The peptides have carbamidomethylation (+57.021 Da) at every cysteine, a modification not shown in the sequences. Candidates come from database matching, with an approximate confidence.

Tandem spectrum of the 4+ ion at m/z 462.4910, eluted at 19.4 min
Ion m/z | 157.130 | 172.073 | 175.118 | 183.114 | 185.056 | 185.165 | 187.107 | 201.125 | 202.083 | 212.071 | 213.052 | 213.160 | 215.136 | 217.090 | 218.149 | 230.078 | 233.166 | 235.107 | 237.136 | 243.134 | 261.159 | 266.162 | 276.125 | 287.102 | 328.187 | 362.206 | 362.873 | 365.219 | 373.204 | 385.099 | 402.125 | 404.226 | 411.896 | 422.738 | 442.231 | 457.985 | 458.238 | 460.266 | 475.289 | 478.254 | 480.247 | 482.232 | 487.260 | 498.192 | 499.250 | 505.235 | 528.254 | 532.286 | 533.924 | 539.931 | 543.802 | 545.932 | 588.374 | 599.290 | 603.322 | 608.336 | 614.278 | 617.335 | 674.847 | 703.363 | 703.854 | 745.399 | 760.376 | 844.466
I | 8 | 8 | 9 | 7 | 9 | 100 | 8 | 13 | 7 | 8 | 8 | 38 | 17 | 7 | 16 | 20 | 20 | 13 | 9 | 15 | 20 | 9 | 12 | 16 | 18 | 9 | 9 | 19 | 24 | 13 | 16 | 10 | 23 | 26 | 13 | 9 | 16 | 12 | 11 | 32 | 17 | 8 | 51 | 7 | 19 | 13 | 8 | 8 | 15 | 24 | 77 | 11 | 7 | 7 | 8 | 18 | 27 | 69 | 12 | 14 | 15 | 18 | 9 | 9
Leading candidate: LVDNGDFLEVHKDFAK
Estimated confidence: 99%
Modifications: none | Formula: C84H127N21O26 | Monoisotopic mass: 1845.9261 Da | Precursor mass error: +4.7 ppm | Explained intensity: 75% | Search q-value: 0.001 | Source protein: Carboxyl transferase (Amuc_0201, B2UM96) | Residues: 294-309
Marked peaks: {"218.149": "y2", "365.219": "y3", "183.114": "y3^2", "480.247": "y4", "608.336": "y5", "745.399": "y6", "373.204": "y6^2", "844.466": "y7", "422.738": "y7^2", "487.260": "y8^2", "543.802": "y9^2", "362.873": "y9^3", "617.335": "y10^2", "411.896": "y10^3", "674.847": "y11^2", "703.363": "y12^2", "760.376": "y13^2", "213.160": "b2", "328.187": "b3", "442.231": "b4", "499.250": "b5", "614.278": "b6", "201.125": "y2-NH3", "478.254": "y8-H2O^2", "482.232": "b5-NH3", "185.165": "a2", "457.985": "precursor-H2O^4", "458.238": "precursor-NH3^4", "172.073": "internal-NG", "202.083": "internal-DN-CO", "230.078": "internal-DN", "233.166": "internal-FL-CO", "237.136": "internal-VH", "243.134": "internal-LE", "261.159": "internal-FL", "266.162": "internal-HK", "402.125": "internal-DNGD", "528.254": "internal-HKDF"}

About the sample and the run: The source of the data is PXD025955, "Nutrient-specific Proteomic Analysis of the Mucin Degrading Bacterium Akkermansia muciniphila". Sample origin: Akkermansia muciniphila ATCC BAA-835. Conditions of this sample: strain: ATCC BAA-835; material: whole cells. Proteins were proteolysed with trypsin.